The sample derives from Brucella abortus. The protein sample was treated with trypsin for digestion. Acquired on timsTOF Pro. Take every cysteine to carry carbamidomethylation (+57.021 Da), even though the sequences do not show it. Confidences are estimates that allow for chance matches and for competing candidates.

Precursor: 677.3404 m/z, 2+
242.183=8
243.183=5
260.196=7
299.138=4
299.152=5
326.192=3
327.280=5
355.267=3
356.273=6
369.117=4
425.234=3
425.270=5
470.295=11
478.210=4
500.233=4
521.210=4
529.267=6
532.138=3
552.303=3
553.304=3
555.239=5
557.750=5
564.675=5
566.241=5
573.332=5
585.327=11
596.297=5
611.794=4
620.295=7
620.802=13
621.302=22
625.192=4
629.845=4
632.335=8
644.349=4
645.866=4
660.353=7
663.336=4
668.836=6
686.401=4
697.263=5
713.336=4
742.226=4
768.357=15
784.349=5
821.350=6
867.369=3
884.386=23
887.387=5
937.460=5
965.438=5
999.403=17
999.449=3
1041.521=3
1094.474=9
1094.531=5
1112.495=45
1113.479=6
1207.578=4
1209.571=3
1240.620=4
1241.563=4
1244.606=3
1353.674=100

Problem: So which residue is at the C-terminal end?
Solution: Lysine [K].

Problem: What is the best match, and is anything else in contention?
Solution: {"IKIDDGCYEIK": "secure"}

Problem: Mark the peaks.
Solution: b2 at 242.183, y2 at 260.196, a3 at 327.280, b3 at 355.267, b4 at 470.295, y4 at 552.303, b5 at 585.327, y10-H2O^2 at 611.794, y10^2 at 620.802, p-NH3^2 at 668.836, y7-NH3 at 867.369, y7 at 884.386, b8 at 965.438, y8 at 999.403, b9 at 1094.474, y9 at 1112.495, b10 at 1207.578, p at 1353.674

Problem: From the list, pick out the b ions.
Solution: b2, b3, b4, b5, b8, b9 and b10.

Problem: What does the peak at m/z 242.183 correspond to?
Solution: It is b2 at m/z 242.183: the first 2 residues (IK), charge 1+.

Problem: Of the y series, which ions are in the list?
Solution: y2, y4, y7, y8, y9 and y10.